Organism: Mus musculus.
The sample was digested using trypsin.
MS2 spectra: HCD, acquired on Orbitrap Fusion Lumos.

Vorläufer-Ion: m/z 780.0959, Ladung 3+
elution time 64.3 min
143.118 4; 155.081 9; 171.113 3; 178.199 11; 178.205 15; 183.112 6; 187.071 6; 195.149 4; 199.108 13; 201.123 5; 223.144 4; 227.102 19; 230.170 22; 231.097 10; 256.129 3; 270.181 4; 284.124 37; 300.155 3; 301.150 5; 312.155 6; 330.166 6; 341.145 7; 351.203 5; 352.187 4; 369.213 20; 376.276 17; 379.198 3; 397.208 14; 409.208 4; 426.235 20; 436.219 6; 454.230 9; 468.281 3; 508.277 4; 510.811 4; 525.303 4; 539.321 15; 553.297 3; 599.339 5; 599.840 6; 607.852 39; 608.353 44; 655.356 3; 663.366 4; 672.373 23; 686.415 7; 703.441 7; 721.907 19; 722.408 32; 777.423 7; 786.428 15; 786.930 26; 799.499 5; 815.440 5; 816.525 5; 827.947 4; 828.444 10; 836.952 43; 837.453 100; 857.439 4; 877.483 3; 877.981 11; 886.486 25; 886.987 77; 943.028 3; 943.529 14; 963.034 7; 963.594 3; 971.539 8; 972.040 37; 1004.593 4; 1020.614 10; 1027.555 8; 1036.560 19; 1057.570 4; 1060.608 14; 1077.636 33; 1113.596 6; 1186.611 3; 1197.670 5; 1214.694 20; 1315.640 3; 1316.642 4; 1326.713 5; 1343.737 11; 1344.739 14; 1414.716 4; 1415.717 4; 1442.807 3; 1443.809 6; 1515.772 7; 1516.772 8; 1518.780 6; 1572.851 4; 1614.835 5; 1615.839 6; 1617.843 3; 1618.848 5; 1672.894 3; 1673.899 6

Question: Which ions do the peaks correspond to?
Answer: a_2 at 143.118; b_2 at 171.113; intact tag at 230.170; internal-GLV at 270.181; internal-GPE at 284.124; internal-EGL at 300.155; internal-VTE-H2O at 312.155; internal-VTE at 330.166; internal-GPEG at 341.145; a_4 at 369.213; y_1 at 376.276; b_4-H2O at 379.198; b_4 at 397.208; a_5 at 426.235; b_5-H2O at 436.219; b_5 at 454.230; y_7(2+) at 510.811; y_8(2+) at 539.321; y_9-NH3(2+) at 599.339; y_9-NH3(2+) iso1 at 599.840; y_9(2+) at 607.852; y_9(2+) iso1 at 608.353; y_10-H2O(2+) at 663.366; y_10(2+) at 672.373; y_4-NH3 at 686.415; y_4 at 703.441; y_11(2+) at 721.907; y_11(2+) iso1 at 722.408; y_12-H2O(2+) at 777.423; y_12(2+) at 786.428; y_12(2+) iso1 at 786.930; y_5-NH3 at 799.499; y_5 at 816.525; y_13-H2O(2+) at 827.947; y_13-NH3(2+) at 828.444; y_13(2+) at 836.952; y_14-H2O(2+) at 877.483; y_14-NH3(2+) at 877.981; y_14(2+) at 886.486; y_15(2+) at 943.028; y_16-NH3(2+) at 963.034; y_6 at 963.594; y_16(2+) at 971.539; y_7 at 1020.614; y_17-NH3(2+) at 1027.555; y_8-NH3 at 1060.608; y_8 at 1077.636; y_9-NH3 at 1197.670; y_9 at 1214.694; y_10-NH3 at 1326.713; y_10 at 1343.737; y_10 iso1 at 1344.739; y_11 at 1442.807; y_13 at 1672.894; y_13 iso1 at 1673.899

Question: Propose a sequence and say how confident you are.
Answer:
- IGPEGLVTEVEHGGFLGNRK[TMT6plex] [99%]

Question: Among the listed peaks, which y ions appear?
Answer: y1, y4, y5, y6, y7, y8, y9, y10, y11, y12, y13, y14, y15 and y16.

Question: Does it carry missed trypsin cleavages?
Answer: Cleavage did not occur after R19; the total is 1.